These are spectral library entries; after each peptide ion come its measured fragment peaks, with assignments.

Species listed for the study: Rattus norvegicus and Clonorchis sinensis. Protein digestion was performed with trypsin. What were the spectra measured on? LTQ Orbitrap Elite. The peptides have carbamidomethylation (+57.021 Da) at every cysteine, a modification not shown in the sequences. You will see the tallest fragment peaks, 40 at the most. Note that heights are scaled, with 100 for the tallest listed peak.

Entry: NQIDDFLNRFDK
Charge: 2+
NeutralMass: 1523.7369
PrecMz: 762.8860
mass: [101.072,110.072,115.051,120.082,129.103,130.087,132.078,136.077,147.114,158.093,159.092,175.120,184.073,197.130,201.124,209.057,211.145,215.115,226.084,228.135,229.119,235.107,243.110,262.141,288.206,293.161,294.146,353.159,378.134,409.209,662.325,679.352,792.440,793.402,811.423,926.435,939.507,1054.538,1169.577,1282.651]
h: [14,71,21,64,35,15,100,21,24,9,11,25,12,18,14,24,10,11,46,10,11,15,70,9,23,17,13,13,14,9,9,14,14,9,13,9,33,20,23,15]
assignment: ["Q immonium",null,null,"F immonium","y1-H2O+","y1-NH3+",null,null,"y1+",null,null,null,null,null,"ID-CO internal",null,null,"a2+","b2-NH3+","LN internal","ID internal",null,"b2+","y2+",null,null,null,null,"DDF internal","y3+","y5-NH3+","y5+","y6+",null,null,null,"y7+","y8+","y9+","y10+"]
Est. probability: 0.99